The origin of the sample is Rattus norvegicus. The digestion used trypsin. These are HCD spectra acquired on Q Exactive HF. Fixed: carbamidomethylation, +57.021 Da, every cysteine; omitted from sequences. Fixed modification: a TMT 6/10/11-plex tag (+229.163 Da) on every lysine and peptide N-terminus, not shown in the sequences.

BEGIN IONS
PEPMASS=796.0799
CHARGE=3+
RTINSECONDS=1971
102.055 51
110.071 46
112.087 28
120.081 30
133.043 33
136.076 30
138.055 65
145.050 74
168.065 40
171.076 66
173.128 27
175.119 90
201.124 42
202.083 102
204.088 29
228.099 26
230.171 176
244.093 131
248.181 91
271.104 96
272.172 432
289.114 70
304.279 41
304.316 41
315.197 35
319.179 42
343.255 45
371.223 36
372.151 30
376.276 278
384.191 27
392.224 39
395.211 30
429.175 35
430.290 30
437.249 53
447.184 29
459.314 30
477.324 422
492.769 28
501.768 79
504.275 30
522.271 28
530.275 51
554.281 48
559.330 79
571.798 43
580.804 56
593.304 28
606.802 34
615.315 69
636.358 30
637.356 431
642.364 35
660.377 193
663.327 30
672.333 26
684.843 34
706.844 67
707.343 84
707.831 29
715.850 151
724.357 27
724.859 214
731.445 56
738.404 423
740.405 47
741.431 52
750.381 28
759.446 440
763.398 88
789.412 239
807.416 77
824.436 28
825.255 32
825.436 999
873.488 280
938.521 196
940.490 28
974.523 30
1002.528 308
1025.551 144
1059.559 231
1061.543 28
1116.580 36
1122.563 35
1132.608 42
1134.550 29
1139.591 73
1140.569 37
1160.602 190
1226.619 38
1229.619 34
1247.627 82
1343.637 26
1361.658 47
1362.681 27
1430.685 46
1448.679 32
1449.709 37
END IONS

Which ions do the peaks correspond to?
| m/z | ion |
|---|---|
| 376.276 | y1 |
| 477.324 | y2 |
| 637.356 | y3 |
| 319.179 | y3^2 |
| 738.404 | y4 |
| 825.436 | y5 |
| 938.521 | y6 |
| 1025.551 | y7 |
| 1139.591 | y8 |
| 1226.619 | y9 |
| 343.255 | b1 |
| 430.290 | b2 |
| 559.330 | b3 |
| 660.377 | b4 |
| 759.446 | b5 |
| 873.488 | b6 |
| 1002.528 | b7 |
| 1059.559 | b8 |
| 1160.602 | b9 |
| 1247.627 | b10 |
| 459.314 | y2-H2O |
| 807.416 | y5-H2O |
| 504.275 | y7-H2O^2 |
| 1122.563 | y8-NH3 |
| 642.364 | b4-H2O |
| 741.431 | b5-H2O |
| 1229.619 | b10-H2O |
| 1430.685 | b12-H2O |
| 1132.608 | a9 |
| 173.128 | internal-TV-CO |
| 201.124 | internal-TV |
| 202.083 | internal-SN |
| 244.093 | internal-NE |
| 271.104 | internal-SNS-H2O |
| 289.114 | internal-SNS |
| 102.055 | imm(E) |
| 133.043 | imm(C(cam)) |
| 230.171 | tag ion |

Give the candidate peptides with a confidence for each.
LSETVNEGTSNSLSTCTK 99%

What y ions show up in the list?
y1, y2, y3, y4, y5, y6, y7, y8 and y9.

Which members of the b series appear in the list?
b1, b2, b3, b4, b5, b6, b7, b8, b9 and b10.

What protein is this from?
Ankyrin repeat domain-containing protein 17 (Ankrd17, A0A8I6AAR9), residues 1685 to 1702.

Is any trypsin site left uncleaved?
No.